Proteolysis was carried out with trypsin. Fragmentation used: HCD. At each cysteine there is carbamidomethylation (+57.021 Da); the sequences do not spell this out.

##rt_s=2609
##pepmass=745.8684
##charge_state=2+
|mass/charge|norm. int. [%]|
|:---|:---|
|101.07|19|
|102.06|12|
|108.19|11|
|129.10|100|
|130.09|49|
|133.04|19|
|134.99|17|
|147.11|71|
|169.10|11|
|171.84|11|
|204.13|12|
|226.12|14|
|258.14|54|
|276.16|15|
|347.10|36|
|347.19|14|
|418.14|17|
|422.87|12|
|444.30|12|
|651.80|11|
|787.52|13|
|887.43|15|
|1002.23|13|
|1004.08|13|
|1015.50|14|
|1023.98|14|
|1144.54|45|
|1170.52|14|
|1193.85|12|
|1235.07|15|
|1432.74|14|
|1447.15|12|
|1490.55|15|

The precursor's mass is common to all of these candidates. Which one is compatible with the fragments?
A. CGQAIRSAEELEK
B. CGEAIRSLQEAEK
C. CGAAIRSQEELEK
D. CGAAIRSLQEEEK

B, i.e. CGEAIRSLQEAEK.

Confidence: very strong, 99%
Fragment ions: 101.07: immonium Q | 102.06: immonium E | 129.10: y1-H2O | 130.09: y1-NH3 | 133.04: a1 | 147.11: y1 | 258.14: y2-H2O | 276.16: y2 | 347.10: b3 | 347.19: y3 | 418.14: b4 | 887.43: b8 | 1015.50: b9 | 1144.54: b10